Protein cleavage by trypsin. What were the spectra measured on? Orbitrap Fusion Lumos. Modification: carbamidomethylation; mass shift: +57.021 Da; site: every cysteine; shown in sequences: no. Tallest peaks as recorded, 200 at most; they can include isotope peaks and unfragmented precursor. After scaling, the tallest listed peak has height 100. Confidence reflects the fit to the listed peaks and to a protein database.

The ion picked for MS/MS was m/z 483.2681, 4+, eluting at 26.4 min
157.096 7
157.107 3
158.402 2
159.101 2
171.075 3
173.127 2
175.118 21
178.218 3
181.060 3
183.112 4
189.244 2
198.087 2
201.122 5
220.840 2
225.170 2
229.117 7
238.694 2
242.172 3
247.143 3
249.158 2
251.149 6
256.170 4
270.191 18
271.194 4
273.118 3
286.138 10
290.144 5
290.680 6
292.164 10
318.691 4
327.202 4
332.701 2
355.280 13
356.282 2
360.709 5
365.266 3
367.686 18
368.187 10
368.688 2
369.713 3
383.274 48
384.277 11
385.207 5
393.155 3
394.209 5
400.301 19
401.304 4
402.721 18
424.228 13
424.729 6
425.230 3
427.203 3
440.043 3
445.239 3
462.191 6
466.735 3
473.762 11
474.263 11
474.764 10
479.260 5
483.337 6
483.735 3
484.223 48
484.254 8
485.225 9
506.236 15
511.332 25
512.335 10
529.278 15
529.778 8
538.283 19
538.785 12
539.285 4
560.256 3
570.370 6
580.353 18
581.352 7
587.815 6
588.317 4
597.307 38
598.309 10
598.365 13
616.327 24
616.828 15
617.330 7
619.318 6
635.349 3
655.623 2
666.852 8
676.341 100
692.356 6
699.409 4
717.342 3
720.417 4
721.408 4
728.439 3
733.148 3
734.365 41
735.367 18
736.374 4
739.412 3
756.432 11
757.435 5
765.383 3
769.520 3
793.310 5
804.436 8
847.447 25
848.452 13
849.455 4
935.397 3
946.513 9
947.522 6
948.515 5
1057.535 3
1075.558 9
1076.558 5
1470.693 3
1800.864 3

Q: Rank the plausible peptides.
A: {"RIIQSTGVEVIHLGHDR": "near certain"}

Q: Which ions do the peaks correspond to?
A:
175.118: y1 +R
290.144: y2 +D
427.203: y3 +H
597.307: y5 +LG
734.365: y6 +H
367.686: y6++
847.447: y7 +I
424.228: y7++
946.513: y8 +V
473.762: y8++
1075.558: y9 +E
538.283: y9++
587.815: y10++ +V
616.327: y11++ +G
666.852: y12++ +T
270.191: b2 +RI
383.274: b3 +I
511.332: b4 +Q
256.170: b4++
598.365: b5 +S
699.409: b6 +T
756.432: b7 +G
157.107: y1-H2O
273.118: y2-NH3
717.342: y6-NH3
529.278: y9-H2O++
765.383: y14-H2O++
365.266: b3-H2O
580.353: b5-H2O
290.680: b5-H2O++
739.412: b7-NH3
369.713: b7-H2O++
355.280: a3
483.337: a4
570.370: a5
728.439: a7
157.096: int GV
201.122: int VE-CO
229.117: int VE
251.149: int IH
286.138: int GVE
385.207: int GVEV
479.260: int EVIH
271.194: b2 isotope
356.282: a3 isotope
368.187: y6++ isotope
368.688: y6++ 2nd isotope
384.277: b3 isotope
424.729: y7++ isotope
425.230: y7++ 2nd isotope
474.263: y8++ isotope
474.764: y8++ 2nd isotope
512.335: b4 isotope
529.778: y9-H2O++ isotope
538.785: y9++ isotope
539.285: y9++ 2nd isotope
581.352: b5-H2O isotope
588.317: y10++ isotope
598.309: y5 isotope
616.828: y11++ isotope
617.330: y11++ 2nd isotope
735.367: y6 isotope
736.374: y6 2nd isotope
757.435: b7 isotope
848.452: y7 isotope
849.455: y7 2nd isotope
947.522: y8 isotope
1076.558: y9 isotope

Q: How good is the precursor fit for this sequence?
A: m/z (calc) = 483.2709; error = -5.8 ppm.

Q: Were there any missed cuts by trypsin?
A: 1 missed, following R1.

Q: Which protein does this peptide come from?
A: Fused isobutyryl-CoA mutase (icmF, A5FHG1), residues 34 to 50.

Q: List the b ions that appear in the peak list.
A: b2, b3, b4, b5, b6 and b7.